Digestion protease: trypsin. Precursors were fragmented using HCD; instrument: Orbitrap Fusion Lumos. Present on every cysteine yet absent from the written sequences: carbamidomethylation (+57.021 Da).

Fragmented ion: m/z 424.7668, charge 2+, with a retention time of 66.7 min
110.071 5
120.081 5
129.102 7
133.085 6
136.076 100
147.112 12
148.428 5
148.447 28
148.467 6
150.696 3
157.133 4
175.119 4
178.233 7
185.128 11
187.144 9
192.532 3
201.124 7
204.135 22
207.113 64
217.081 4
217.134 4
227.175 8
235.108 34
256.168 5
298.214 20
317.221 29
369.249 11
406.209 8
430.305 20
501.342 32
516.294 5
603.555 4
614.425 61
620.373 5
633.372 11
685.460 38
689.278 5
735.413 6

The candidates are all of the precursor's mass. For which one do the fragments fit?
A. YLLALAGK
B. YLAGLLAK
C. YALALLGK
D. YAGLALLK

YALALLGK, listed as C. The matched b and y ions number 3 for A, 3 for B, 8 for C and 4 for D.

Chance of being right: 99%
Fragment ions: 147.112 y1 +K | 204.135 y2 +G | 317.221 y3 +L | 430.305 y4 +L | 501.342 y5 +A | 614.425 y6 +L | 685.460 y7 +A | 235.108 b2 +YA | 129.102 y1-H2O | 207.113 a2 | 157.133 internal-AL-CO | 185.128 internal-AL | 227.175 internal-LL | 256.168 internal-ALA | 298.214 internal-LAL | 369.249 internal-ALAL | 136.076 imm(Y)